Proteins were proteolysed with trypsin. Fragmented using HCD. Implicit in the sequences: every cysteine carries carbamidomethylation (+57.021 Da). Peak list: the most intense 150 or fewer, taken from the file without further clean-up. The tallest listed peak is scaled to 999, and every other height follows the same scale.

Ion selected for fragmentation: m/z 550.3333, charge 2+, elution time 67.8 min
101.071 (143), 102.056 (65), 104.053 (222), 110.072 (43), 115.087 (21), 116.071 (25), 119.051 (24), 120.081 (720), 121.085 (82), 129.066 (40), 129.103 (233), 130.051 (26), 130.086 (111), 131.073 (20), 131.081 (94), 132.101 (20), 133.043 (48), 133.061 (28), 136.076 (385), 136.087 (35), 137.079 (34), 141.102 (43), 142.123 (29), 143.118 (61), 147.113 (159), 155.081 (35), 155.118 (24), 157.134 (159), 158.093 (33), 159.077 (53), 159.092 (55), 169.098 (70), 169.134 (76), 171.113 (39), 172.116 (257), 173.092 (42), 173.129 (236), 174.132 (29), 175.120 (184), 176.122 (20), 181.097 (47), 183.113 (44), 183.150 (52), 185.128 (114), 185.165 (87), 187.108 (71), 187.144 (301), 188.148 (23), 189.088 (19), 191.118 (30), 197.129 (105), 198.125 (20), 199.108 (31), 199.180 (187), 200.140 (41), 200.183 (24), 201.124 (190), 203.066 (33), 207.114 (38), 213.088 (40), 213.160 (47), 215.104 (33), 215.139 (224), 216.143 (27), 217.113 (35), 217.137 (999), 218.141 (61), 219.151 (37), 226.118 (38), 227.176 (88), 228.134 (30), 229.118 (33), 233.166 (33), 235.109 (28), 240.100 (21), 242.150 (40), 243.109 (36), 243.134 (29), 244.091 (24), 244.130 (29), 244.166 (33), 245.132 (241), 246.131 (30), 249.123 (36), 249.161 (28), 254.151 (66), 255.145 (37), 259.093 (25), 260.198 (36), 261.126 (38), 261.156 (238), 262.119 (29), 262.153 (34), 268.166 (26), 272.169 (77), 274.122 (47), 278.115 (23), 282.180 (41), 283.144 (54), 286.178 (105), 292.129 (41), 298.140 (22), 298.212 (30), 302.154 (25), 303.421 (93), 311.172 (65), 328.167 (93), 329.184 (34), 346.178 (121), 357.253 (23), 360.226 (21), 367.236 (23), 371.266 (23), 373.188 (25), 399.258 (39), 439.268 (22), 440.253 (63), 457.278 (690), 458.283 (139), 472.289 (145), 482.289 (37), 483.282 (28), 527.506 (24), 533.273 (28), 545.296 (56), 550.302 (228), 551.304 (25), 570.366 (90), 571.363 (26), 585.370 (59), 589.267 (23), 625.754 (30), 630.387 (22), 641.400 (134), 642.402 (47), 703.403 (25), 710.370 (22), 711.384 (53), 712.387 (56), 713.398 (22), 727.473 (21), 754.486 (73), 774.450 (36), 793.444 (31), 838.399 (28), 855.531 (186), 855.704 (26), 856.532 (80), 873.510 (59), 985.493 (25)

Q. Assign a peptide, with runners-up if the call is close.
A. MITLAIPVNK (confidence 0.99)

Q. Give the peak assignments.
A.
217.14 a2
457.28 y4
245.13 b2
261.16 y2
129.10 y1-H2O
104.05 Imm-M
855.53 y8
147.11 y1
458.28 y4+i
641.40 y6
346.18 b3
130.09 y1-NH3
286.18 internal TLA
328.17 b3-H2O
570.37 y5
856.53 y8+i
754.49 y7
311.17 internal PVN
440.25 y4-NH3
218.14 a2+i
642.40 y6+i
282.18 internal AIP
399.26 internal ITLA
298.21 internal LAI
244.13 y2-NH3
268.17 internal TLA-H2O
439.27 y4-H2O
360.23 y3